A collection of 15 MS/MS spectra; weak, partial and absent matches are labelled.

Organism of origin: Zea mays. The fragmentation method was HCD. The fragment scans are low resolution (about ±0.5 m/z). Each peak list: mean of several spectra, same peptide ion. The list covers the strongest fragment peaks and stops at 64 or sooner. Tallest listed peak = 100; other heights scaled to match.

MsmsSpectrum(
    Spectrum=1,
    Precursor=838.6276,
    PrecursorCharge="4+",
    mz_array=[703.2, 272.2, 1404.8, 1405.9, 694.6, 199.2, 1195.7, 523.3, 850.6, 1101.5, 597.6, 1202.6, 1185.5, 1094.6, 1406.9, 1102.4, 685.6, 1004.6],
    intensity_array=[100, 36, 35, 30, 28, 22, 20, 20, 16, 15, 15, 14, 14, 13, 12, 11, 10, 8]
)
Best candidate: TPEYDHDNETLDSEATEPLTENEVVNHPR
Probability correct: 0.90
Fragment assignments:
b2: 199.2
y2: 272.2
y4: 523.3
y12++: 703.2
y7 or b15-H2O++: 850.6
b9: 1101.5
b9 13C: 1102.4
b10-NH3 or b21-H2O++: 1185.5
b10: 1202.6
y12: 1404.8
y12 13C: 1405.9

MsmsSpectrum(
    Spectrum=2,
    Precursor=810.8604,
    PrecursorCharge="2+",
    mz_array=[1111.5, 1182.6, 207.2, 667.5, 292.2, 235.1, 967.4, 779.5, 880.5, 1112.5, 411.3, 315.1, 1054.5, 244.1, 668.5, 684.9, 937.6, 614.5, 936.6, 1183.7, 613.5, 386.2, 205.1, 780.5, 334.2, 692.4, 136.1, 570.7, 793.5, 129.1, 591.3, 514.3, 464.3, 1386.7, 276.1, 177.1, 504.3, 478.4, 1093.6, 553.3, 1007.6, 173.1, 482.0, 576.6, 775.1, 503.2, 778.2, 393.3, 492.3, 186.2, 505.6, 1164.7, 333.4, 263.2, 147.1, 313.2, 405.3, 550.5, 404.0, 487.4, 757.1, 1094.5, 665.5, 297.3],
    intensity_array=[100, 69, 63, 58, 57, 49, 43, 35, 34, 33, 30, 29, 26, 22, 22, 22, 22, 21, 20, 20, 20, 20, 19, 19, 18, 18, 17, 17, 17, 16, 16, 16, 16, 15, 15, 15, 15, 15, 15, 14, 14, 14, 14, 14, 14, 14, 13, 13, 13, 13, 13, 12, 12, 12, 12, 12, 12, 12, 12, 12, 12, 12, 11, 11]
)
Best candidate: SFGFAGSSTSTSNNEK
Probability correct: 0.99
Fragment assignments:
y1-H2O: 129.1
y1: 147.1
a2: 207.2
b2: 235.1
b3: 292.2
a4: 411.3
b5-H2O: 492.3
y4: 504.3
y5: 591.3
y13++: 665.5
y6: 692.4
y7: 779.5
y7 13C: 780.5
y8: 880.5
y9: 967.4
y10: 1054.5
y11-H2O: 1093.6
y11-H2O 13C: 1094.5
y11: 1111.5
y11 13C: 1112.5
y12: 1182.6
y12 13C: 1183.7
y14: 1386.7

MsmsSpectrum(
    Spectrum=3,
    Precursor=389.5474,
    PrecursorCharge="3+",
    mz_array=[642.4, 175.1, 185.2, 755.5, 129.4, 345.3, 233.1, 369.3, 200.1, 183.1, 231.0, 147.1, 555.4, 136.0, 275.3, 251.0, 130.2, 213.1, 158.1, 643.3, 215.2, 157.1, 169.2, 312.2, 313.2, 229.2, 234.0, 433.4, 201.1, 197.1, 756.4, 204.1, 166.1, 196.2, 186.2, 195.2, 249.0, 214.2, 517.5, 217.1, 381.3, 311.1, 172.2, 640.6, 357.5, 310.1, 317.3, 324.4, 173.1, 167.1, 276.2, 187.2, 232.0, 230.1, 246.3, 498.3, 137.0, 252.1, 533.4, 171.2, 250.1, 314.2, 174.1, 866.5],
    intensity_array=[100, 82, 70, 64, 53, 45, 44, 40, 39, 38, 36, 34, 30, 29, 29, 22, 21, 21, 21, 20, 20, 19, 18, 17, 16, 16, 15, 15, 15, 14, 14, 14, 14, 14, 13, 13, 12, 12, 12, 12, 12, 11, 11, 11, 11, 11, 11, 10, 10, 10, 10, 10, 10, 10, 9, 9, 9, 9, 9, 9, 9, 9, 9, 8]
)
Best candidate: VLAQISGEGHR
Probability correct: 0.99
Fragment assignments:
y1: 175.1
a2 or y3++: 185.2
b2-H2O: 195.2
y2: 312.2
y3: 369.3
y4: 498.3
y5: 555.4
y6: 642.4
y6 13C: 643.3
y7: 755.5
y7 13C: 756.4

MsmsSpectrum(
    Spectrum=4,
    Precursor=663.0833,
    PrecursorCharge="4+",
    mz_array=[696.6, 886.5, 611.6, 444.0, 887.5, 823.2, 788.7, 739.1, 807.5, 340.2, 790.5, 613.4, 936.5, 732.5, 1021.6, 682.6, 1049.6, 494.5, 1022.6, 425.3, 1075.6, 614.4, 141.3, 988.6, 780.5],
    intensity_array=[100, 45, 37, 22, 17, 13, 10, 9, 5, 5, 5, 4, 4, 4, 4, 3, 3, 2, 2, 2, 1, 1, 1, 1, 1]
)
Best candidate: RETPEGHEIGDLGLASTPGGQISEAK
Probability correct: 0.90
Fragment assignments:
y9++: 444.0
y10++: 494.5
b11++: 611.6
b5: 613.4
b5 13C: 614.4
b13++: 696.6
y7: 732.5
b15++: 788.7
b7-NH3: 790.5
b7: 807.5
b16-H2O++: 823.2
y9: 886.5
y9 13C: 887.5
b8: 936.5
a9: 1021.6
b9: 1049.6

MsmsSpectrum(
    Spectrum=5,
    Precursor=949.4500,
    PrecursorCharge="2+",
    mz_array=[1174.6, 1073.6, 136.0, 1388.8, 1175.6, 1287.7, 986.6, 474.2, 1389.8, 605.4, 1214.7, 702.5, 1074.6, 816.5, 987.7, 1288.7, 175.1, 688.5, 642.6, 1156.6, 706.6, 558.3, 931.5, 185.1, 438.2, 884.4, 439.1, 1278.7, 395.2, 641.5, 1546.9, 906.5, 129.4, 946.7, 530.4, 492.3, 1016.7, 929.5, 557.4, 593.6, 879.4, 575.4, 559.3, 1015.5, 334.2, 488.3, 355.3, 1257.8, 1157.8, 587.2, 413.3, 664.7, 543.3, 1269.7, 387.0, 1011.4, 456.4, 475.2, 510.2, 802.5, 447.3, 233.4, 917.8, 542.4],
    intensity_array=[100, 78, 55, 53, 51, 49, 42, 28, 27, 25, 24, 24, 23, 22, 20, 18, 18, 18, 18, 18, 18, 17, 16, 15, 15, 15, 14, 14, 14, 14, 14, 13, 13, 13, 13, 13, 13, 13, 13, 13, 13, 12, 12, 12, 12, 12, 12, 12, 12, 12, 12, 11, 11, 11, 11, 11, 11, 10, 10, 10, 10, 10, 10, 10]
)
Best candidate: TSYGTTLTSGLNGSYGYR
Probability correct: 0.99
Fragment assignments:
Y immonium: 136.0
y1: 175.1
b3-H2O: 334.2
y3: 395.2
b5-H2O: 492.3
b5: 510.2
y4: 558.3
y6: 702.5
y7: 816.5
y8: 929.5
y9: 986.6
y9 13C: 987.7
y10: 1073.6
y10 13C: 1074.6
y11-H2O: 1156.6
y11-H2O 13C: 1157.8
y11: 1174.6
y11 13C: 1175.6
y12-H2O: 1269.7
y12: 1287.7
y12 13C: 1288.7
y13: 1388.8
y13 13C: 1389.8
y15: 1546.9

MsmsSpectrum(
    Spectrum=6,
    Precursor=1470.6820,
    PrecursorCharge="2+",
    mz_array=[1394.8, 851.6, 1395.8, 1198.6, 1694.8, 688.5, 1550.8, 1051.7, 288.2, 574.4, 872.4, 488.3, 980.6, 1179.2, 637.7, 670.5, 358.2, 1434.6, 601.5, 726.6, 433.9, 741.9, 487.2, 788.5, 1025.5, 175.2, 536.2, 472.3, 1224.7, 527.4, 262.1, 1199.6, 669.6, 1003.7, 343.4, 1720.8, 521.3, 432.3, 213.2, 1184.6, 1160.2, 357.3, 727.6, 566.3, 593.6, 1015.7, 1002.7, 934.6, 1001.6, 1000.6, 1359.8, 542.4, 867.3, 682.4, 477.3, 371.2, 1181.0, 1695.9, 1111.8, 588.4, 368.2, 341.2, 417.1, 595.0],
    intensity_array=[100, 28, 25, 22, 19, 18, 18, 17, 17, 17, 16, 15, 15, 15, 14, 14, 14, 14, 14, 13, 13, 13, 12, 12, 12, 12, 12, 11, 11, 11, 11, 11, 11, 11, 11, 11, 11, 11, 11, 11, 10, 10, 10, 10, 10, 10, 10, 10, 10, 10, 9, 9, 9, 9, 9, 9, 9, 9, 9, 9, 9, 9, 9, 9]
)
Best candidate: SPM(ox)LENGAAEDDGSGVPVFAEYSLAELR
Probability correct: 0.99
Fragment assignments:
y1: 175.2
y2: 288.2
y4: 488.3
b5: 574.4
y5: 601.5
y6 or b6: 688.5
a8: 788.5
y7: 851.6
y8: 980.6
y9: 1051.7
y10: 1198.6
y10 13C: 1199.6
y12: 1394.8
y12 13C: 1395.8
y14: 1550.8
y16: 1694.8
y16 13C: 1695.9

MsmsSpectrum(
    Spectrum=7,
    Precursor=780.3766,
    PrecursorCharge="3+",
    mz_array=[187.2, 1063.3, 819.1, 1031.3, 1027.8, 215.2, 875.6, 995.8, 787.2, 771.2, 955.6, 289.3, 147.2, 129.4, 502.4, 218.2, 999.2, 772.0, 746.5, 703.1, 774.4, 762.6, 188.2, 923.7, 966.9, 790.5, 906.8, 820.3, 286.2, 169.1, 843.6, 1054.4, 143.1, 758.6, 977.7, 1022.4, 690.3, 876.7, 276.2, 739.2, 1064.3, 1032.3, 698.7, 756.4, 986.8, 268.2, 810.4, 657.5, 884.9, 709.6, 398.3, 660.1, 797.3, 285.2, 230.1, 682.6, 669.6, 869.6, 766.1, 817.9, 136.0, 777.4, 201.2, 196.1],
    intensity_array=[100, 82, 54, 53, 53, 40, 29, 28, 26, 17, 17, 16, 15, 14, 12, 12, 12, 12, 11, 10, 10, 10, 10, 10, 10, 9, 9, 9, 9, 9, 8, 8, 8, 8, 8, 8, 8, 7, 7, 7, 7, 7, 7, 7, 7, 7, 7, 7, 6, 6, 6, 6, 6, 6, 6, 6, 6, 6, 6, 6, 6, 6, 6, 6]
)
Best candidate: TLAGSC(cam)IGGM(ox)RDTQEMINVAAK
Probability correct: 0.80
Could also be: TLAGSC(cam)IGGMRDTQEM(ox)INVAAK (prob. 0.15)
Fragment assignments (first sequence):
y1: 147.2
a2: 187.2
y2-NH3: 201.2
b2: 215.2
y2: 218.2
b3-H2O: 268.2
b3: 286.2
y3: 289.3
y5: 502.4
y7: 746.5
y14++: 790.5
y15++: 819.1
y8 or y16++: 875.6
y17++: 955.6
y18++: 999.2
y19++: 1027.8
y20++: 1063.3

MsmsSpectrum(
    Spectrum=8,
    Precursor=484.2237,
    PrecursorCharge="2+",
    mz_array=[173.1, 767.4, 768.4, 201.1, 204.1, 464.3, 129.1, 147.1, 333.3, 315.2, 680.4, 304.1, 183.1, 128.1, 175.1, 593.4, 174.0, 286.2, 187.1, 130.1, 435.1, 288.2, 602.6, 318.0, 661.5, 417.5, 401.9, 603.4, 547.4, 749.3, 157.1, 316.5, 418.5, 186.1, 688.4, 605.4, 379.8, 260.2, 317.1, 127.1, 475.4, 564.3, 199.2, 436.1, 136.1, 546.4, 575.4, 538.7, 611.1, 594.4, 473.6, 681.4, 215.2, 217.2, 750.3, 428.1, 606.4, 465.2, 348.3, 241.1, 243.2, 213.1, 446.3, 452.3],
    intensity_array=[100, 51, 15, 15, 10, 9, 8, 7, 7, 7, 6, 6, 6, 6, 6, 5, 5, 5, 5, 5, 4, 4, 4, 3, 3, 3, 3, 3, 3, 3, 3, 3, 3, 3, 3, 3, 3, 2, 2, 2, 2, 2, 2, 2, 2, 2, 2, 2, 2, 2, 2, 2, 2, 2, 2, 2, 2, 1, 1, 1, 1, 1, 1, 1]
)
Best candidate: SISSEMEGK
Probability correct: 0.99
Fragment assignments:
y1: 147.1
a2: 173.1
b2-H2O: 183.1
y2-H2O: 186.1
b2: 201.1
y2: 204.1
a3: 260.2
b3: 288.2
y3-H2O: 315.2
y3: 333.3
y4: 464.3
y4 13C: 465.2
y5: 593.4
y5 13C: 594.4
y6: 680.4
y6 13C: 681.4
y7-H2O: 749.3
y7: 767.4
y7 13C: 768.4

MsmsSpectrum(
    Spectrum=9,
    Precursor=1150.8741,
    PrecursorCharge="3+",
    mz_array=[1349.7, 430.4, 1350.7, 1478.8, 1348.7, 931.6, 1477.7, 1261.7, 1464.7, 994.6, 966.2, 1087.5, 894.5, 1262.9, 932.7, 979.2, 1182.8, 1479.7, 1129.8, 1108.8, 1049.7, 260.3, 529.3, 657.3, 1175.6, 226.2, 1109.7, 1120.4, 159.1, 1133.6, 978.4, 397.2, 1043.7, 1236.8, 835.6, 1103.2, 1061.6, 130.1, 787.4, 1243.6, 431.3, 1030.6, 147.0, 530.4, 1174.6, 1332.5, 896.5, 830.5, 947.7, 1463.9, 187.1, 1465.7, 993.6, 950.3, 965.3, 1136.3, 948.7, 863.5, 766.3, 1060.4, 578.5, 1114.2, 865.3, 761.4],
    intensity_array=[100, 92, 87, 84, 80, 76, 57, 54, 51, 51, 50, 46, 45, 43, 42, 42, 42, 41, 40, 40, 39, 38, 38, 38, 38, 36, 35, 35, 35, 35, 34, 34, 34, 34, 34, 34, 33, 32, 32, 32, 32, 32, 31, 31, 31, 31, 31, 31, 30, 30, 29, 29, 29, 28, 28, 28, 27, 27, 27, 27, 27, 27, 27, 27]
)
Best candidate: SVEESPHQVDQLN(deam)GPQNIESSNEC(cam)NQVGLLK
Probability correct: 0.85
Could also be: other (prob. 0.15)
Fragment assignments:
a2: 159.1
b2: 187.1
y2: 260.3
y4: 430.4
y4 13C: 431.3
y5: 529.3
b14++: 761.4
b7: 766.3
b16-H2O++ or b16-NH3++: 865.3
b8: 894.5
y8: 931.6
y8 13C: 932.7
y17++: 965.3
b9: 993.6
y9: 1060.4
y10: 1174.6
b11: 1236.8
y11: 1261.7
y11 13C: 1262.9
y12: 1348.7
b12: 1349.7
b12 13C: 1350.7
b13: 1464.7
b13 13C: 1465.7
y13: 1477.7

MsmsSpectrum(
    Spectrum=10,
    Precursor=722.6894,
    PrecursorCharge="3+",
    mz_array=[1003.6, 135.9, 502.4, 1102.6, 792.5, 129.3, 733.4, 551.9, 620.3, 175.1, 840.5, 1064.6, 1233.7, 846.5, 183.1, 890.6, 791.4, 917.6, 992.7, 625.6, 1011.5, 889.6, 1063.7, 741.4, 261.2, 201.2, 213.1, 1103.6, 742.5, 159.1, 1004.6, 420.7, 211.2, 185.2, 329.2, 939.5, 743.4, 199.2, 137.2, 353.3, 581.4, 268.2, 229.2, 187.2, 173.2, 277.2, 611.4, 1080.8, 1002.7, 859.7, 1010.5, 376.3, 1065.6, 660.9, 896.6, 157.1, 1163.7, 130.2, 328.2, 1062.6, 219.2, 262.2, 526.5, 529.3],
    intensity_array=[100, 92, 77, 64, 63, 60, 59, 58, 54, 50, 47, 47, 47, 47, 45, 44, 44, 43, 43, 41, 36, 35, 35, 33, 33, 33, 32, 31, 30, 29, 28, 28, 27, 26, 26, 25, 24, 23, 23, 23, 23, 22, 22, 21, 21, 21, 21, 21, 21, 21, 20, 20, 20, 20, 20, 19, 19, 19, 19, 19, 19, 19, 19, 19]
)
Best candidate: RPQM(ox)PDVYVFALLDEDNK
Probability correct: 0.99
Fragment assignments:
y2: 261.2
y3: 376.3
b7++: 420.7
b8++: 502.4
b4: 529.3
b9++: 551.9
y5: 620.3
b10++: 625.6
b11++: 660.9
y6: 733.4
b6: 741.4
b7: 840.5
y7: 846.5
y8: 917.6
b8: 1003.6
b8 13C: 1004.6
b17++: 1010.5
y9: 1064.6
y9 13C: 1065.6
b9: 1102.6
b9 13C: 1103.6
y10: 1163.7

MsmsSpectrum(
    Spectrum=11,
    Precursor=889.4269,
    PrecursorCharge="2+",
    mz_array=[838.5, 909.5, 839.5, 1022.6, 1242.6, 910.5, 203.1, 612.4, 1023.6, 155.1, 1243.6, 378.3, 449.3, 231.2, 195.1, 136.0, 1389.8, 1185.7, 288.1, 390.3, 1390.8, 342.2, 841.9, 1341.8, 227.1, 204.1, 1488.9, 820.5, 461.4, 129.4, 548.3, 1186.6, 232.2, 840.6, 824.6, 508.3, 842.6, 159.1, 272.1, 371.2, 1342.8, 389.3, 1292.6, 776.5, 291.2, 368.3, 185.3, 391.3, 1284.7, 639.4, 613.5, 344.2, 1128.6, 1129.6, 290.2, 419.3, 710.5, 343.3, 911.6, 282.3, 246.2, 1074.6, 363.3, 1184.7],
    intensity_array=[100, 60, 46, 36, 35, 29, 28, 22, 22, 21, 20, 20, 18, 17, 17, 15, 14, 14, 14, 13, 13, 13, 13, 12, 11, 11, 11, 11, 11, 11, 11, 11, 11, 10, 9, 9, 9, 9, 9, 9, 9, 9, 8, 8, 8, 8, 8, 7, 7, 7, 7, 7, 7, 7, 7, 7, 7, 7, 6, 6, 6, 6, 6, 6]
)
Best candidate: VMGTFGYLAPEYASSGK
Probability correct: 0.99
Fragment assignments:
Y immonium: 136.0
a2: 203.1
b2: 231.2
b3: 288.1
y3: 291.2
b4-H2O: 371.2
y4: 378.3
b4: 389.3
y5: 449.3
a5: 508.3
y6: 612.4
y6 13C: 613.5
y8-H2O: 820.5
y8: 838.5
y8 13C: 839.5
y9: 909.5
y9 13C: 910.5
y10: 1022.6
y10 13C: 1023.6
y11: 1185.7
y11 13C: 1186.6
y12: 1242.6
y12 13C: 1243.6
y13: 1389.8
y13 13C: 1390.8

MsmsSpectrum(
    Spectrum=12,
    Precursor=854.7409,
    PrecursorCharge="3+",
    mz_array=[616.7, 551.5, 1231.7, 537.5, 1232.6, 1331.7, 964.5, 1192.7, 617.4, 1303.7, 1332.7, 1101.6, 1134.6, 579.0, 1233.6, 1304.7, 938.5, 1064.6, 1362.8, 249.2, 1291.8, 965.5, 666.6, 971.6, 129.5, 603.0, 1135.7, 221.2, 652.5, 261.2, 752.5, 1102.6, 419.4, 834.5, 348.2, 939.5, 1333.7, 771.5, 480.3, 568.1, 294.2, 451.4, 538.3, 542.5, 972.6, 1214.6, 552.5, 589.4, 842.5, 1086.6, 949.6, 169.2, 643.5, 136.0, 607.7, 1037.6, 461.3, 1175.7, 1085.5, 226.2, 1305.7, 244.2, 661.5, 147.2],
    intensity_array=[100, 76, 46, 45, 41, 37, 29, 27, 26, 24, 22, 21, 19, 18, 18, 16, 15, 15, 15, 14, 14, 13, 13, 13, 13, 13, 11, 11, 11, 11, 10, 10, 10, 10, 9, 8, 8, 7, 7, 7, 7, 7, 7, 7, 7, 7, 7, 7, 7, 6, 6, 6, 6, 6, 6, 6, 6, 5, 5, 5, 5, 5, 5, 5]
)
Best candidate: STDFLREDHMVPPVWYQAENK
Probability correct: 0.99
Fragment assignments:
y1: 147.2
b4++: 226.2
y2-NH3: 244.2
y2: 261.2
b4: 451.4
y4: 461.3
b9++: 551.5
y9++: 568.1
y5: 589.4
y10++: 616.7
b11++: 666.6
y6: 752.5
y7: 938.5
y7 13C: 939.5
b8: 964.5
b8 13C: 965.5
y8: 1037.6
b9: 1101.6
b9 13C: 1102.6
y9: 1134.6
y9 13C: 1135.7
y10: 1231.7
b11: 1331.7
b11 13C: 1332.7

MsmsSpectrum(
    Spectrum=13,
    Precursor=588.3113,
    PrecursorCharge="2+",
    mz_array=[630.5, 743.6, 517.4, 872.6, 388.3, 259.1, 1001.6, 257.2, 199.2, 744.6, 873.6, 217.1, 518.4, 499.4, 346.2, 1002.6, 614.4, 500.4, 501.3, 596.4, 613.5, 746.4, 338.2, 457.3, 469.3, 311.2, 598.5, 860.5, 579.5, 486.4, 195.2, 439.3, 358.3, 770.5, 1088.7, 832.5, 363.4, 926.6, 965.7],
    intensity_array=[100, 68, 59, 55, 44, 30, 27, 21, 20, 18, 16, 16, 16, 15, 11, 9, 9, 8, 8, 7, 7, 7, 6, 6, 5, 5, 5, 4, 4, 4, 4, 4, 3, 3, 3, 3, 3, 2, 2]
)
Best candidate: SSEEILEIQK
Probability correct: 0.99
Fragment assignments:
y2-H2O: 257.2
y6-H2O++: 363.4
y3: 388.3
y4-H2O: 499.4
y4: 517.4
y4 13C: 518.4
prec-H2O++: 579.5
y5-NH3: 613.5
y5: 630.5
y6: 743.6
y6 13C: 744.6
b7-H2O: 770.5
y7: 872.6
y7 13C: 873.6
y8: 1001.6
y8 13C: 1002.6
y9: 1088.7

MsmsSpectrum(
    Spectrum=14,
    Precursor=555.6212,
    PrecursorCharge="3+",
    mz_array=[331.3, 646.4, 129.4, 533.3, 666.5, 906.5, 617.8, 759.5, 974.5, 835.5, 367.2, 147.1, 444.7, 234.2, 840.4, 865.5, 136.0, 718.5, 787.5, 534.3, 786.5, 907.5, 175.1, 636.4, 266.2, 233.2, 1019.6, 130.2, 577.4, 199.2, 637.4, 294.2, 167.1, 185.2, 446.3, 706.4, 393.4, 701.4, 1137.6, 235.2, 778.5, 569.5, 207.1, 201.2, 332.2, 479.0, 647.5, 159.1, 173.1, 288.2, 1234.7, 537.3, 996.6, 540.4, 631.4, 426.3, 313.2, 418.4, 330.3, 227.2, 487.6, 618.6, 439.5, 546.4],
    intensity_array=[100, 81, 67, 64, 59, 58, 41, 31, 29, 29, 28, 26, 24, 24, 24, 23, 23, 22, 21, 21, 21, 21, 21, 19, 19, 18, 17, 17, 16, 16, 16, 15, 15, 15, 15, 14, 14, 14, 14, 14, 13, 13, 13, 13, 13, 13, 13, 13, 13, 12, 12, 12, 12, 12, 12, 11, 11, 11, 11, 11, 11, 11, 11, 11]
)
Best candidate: TQHPIEEALLSDPSK
Probability correct: 0.99
Fragment assignments:
y1: 147.1
y2: 234.2
y3-H2O: 313.2
y3: 331.3
b3: 367.2
b7++: 418.4
y4: 446.3
y5: 533.3
y5 13C: 534.3
b5: 577.4
y6: 646.4
y6 13C: 647.5
b6: 706.4
y13++: 718.5
y7: 759.5
b7: 835.5
b8: 906.5
b8 13C: 907.5
b9: 1019.6

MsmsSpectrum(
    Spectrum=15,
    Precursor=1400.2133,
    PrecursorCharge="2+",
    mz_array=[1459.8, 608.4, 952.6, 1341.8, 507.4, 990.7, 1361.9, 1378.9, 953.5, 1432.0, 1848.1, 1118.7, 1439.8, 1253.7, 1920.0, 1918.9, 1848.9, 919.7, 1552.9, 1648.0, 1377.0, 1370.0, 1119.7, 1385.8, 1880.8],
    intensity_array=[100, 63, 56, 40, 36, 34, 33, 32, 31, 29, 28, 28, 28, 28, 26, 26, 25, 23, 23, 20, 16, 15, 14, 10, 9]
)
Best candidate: RLSIGYTQAQELVSTSLAC(cam)LTESGSK
Probability correct: 0.90
Fragment assignments:
y5: 507.4
y6: 608.4
b8: 919.7
y9: 952.6
y9 13C: 953.5
b9: 990.7
b10: 1118.7
b10 13C: 1119.7
y12: 1253.7
a13: 1432.0
y14: 1439.8
b13: 1459.8
y15: 1552.9
b15: 1648.0
b17: 1848.1
b17 13C: 1848.9